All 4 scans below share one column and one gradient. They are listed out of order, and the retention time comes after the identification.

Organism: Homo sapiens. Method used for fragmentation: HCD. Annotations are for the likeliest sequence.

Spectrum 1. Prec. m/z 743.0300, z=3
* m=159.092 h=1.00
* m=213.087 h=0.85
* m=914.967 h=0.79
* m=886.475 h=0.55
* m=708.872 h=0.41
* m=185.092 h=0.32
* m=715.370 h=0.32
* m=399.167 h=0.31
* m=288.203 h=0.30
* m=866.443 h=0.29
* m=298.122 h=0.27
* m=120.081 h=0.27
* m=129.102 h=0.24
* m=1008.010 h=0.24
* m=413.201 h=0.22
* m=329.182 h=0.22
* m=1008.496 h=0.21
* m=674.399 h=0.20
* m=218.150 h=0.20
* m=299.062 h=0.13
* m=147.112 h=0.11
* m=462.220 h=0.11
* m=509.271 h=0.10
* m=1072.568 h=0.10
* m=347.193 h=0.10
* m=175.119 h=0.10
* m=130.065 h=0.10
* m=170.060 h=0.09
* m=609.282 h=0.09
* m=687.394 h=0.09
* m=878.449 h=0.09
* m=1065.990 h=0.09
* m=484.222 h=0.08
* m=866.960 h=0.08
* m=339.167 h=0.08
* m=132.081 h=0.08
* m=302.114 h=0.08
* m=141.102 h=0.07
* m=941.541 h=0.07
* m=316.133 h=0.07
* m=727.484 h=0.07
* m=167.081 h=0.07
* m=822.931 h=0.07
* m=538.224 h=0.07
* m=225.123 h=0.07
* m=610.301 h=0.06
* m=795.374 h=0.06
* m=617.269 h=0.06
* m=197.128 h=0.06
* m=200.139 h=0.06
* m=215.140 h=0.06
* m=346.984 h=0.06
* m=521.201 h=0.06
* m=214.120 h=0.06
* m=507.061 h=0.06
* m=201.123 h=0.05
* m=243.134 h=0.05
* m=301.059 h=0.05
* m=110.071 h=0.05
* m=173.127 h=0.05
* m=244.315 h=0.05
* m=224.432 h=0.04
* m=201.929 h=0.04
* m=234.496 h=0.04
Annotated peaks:
147.11 → y1 +K
218.15 → y2 +A
347.19 → y3 +E
462.22 → y4 +D
609.28 → y5 +F
795.37 → y6 +W
708.87 → y12^2
822.93 → y14^2 +LD
866.44 → y15^2 +S
914.97 → y16^2 +P
1008.01 → y17^2 +W
213.09 → b2 +PD
399.17 → b3 +W
129.10 → y1-H2O
200.14 → y2-H2O
201.12 → y2-NH3
329.18 → y3-H2O
185.09 → a2
302.11 → int. DW
413.20 → int. PSLD
617.27 → int. PAWFD
120.08 → immonium F
159.09 → immonium W
Possible peptides: {"PDWPSLDSRPLPAWFDEAK": 0.99}
Eluted at 61.9 min

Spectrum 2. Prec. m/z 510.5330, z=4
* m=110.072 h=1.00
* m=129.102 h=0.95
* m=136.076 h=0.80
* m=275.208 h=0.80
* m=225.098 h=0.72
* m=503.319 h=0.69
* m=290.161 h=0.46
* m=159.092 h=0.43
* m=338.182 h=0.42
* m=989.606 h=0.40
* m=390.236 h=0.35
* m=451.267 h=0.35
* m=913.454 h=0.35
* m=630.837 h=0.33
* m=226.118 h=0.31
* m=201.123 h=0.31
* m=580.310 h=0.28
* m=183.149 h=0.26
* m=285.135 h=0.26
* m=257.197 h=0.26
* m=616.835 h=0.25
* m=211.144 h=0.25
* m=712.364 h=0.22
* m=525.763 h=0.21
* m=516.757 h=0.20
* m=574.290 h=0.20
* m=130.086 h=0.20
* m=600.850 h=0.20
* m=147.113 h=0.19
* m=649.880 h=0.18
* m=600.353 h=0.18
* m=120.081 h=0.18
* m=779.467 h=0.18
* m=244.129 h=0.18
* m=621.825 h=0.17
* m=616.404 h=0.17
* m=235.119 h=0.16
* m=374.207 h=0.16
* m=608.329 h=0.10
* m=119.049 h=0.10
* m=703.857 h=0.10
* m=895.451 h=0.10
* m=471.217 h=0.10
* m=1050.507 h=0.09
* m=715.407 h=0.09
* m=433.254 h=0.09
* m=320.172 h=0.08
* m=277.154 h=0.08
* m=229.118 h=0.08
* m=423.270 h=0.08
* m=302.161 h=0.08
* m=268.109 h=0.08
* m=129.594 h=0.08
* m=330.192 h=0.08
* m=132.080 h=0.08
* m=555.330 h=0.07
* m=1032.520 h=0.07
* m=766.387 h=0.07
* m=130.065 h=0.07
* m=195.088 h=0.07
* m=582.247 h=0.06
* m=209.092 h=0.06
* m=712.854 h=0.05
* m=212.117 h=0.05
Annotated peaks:
147.11 → y1 +K
275.21 → y2 +K
390.24 → y3 +D
503.32 → y4 +L
616.40 → y5 +L
779.47 → y6 +Y
989.61 → y8 +PL
225.10 → b2 +HS
338.18 → b3 +L
451.27 → b4 +L
580.31 → b5 +E
766.39 → b6 +W
913.45 → b7 +F
1050.51 → b8 +H
525.76 → b8^2
574.29 → b9^2 +P
630.84 → b10^2 +L
712.36 → b11^2 +Y
129.10 → y1-H2O
130.09 → y1-NH3
257.20 → y2-H2O
129.59 → y2-NH3^2
320.17 → b3-H2O
433.25 → b4-H2O
895.45 → b7-H2O
516.76 → b8-H2O^2
621.83 → b10-H2O^2
423.27 → a4
183.15 → int. PL-CO
201.12 → int. SL
211.14 → int. PL
229.12 → int. LD
235.12 → int. HP
244.13 → int. DK
277.15 → int. LY
285.14 → int. FH
374.21 → int. PLY
471.22 → int. WFH
715.41 → int. PLYLLD
110.07 → immonium H
120.08 → immonium F
136.08 → immonium Y
159.09 → immonium W
Possible peptides: {"HSLLEWFHPLYLLDKK": 0.99}
Eluted at 63.5 min

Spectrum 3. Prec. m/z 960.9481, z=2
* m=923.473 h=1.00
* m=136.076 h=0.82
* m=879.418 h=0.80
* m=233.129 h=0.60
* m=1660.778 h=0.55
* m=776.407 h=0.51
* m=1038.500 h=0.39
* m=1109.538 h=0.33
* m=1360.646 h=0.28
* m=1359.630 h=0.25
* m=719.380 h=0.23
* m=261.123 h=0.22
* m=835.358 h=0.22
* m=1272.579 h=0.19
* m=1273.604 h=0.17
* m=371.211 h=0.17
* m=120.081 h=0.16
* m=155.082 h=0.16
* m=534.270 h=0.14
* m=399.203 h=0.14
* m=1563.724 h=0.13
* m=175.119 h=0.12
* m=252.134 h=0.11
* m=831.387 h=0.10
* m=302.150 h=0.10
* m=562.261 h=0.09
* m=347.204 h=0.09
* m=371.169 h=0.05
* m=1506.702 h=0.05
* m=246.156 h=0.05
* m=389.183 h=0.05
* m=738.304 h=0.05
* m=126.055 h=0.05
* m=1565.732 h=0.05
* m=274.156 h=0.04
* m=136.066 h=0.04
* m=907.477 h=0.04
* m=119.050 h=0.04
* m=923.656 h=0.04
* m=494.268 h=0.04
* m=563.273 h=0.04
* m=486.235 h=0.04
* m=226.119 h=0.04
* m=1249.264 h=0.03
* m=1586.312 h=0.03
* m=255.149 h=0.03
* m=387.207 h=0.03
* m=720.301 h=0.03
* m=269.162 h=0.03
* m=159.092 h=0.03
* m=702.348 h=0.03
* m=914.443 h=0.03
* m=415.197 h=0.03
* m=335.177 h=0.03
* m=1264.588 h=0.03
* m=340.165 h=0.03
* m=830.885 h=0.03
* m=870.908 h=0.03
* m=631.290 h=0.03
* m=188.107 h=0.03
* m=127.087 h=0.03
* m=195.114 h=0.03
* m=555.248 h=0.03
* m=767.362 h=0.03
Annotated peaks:
175.12 → y1 +R
246.16 → y2 +A
347.20 → y3 +T
494.27 → y4 +F
719.38 → y6 +PQ
776.41 → y7 +G
923.47 → y8 +F
1038.50 → y9 +D
1109.54 → y10 +A
1359.63 → y12 +SY
1506.70 → y13 +F
1563.72 → y14 +G
1660.78 → y15 +P
830.89 → y15^2
879.42 → y16^2 +P
261.12 → b2 +YP
415.20 → b4 +PG
562.26 → b5 +F
702.35 → y6-NH3
870.91 → y16-NH3^2
340.17 → b3-H2O
631.29 → b6-H2O
233.13 → a2
534.27 → a5
127.09 → int. PG-CO
155.08 → int. PG
195.11 → int. PP
226.12 → int. PQ
252.13 → int. PPG
302.15 → int. PGF
389.18 → int. PGFS
399.20 → int. PPGF
486.24 → int. PPGFS
120.08 → immonium F
136.08 → immonium Y
Possible peptides: {"YPPGFSYADFGPQFTAR": 0.99}
Eluted at 53.4 min

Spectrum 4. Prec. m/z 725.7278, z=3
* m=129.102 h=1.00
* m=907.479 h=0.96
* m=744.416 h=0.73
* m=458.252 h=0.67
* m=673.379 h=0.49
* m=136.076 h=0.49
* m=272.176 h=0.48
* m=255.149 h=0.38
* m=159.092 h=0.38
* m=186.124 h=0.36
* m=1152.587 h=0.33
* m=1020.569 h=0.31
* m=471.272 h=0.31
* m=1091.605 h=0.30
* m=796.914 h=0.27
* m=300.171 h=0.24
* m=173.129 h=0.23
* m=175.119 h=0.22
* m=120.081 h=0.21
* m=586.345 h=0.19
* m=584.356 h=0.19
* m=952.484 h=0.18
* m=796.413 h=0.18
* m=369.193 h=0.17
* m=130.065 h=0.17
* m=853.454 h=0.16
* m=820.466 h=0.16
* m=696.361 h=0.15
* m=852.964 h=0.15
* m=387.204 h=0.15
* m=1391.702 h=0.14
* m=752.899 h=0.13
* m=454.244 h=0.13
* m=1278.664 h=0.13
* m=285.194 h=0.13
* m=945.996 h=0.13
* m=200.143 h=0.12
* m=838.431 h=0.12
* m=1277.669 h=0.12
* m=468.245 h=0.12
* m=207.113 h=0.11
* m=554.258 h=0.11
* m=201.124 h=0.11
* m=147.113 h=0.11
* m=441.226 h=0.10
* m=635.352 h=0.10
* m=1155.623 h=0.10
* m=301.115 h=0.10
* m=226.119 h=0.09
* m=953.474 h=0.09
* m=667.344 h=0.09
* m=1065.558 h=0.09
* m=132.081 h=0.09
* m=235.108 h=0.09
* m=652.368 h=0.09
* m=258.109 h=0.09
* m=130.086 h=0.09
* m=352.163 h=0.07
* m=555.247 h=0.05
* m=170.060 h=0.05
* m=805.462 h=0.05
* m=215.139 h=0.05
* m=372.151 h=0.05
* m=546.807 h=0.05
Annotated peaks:
175.12 → y1 +R
458.25 → y3 +PW
586.35 → y4 +K
673.38 → y5 +S
744.42 → y6 +A
907.48 → y7 +Y
454.24 → y7^2
1020.57 → y8 +I
1091.61 → y9 +A
1277.67 → y11 +GE
1391.70 → y12 +N
696.36 → y12^2
752.90 → y13^2 +I
796.41 → y14^2 +S
852.96 → y15^2 +L
946.00 → y16^2 +W
285.19 → b3 +VGK
471.27 → b4 +W
584.36 → b5 +L
1155.62 → b11
441.23 → y3-NH3
129.10 → a2
173.13 → int. LS-CO
186.12 → int. GK
201.12 → int. LS
207.11 → int. YA-CO
235.11 → int. YA
258.11 → int. GEA
272.18 → int. WL-CO
300.17 → int. WL
301.12 → int. NGE
369.19 → int. WLS-H2O
372.15 → int. NGEA
387.20 → int. WLS
136.08 → immonium Y
159.09 → immonium W
796.91 → y14^2 M+1
1278.66 → y11 M+1
Possible peptides: {"VGKWLSINGEAIYASKPWR": 0.99}
Eluted at 59.4 min